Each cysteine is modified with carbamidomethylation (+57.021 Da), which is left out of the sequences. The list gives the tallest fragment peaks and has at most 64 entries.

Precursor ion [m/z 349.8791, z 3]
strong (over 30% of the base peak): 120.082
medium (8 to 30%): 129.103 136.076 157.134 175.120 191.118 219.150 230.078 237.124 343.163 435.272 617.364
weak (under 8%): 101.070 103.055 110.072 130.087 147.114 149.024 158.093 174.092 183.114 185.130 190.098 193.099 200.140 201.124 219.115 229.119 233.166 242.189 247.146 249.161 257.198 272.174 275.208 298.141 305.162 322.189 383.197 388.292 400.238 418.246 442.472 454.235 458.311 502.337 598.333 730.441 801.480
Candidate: VFALDNLKK - 0.99
Molecular formula: C49H82N12O13
Calculated monoisotopic mass: 1046.6124 Da
Precursor error: +2.9 ppm
Bond coverage: 7 of 8
Protein: Erythromycin esterase family protein (FUT82_07720, A0A0B7GVQ1)
Precursor neutral mass: 1046.615 Da
Identified fragments: immonium F at 120.082; y1-H2O at 129.103; y1-NH3 at 130.087; y1 at 147.114; a2 at 219.150; b2 at 247.146; y2-H2O at 257.198; y2 at 275.208; internal-LDN at 343.163; y3 at 388.292; y4 at 502.337; y5 at 617.364; y6 at 730.441; y7 at 801.480

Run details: The sample: material: cell pellet. Digest: trypsin. Data were collected on Q Exactive.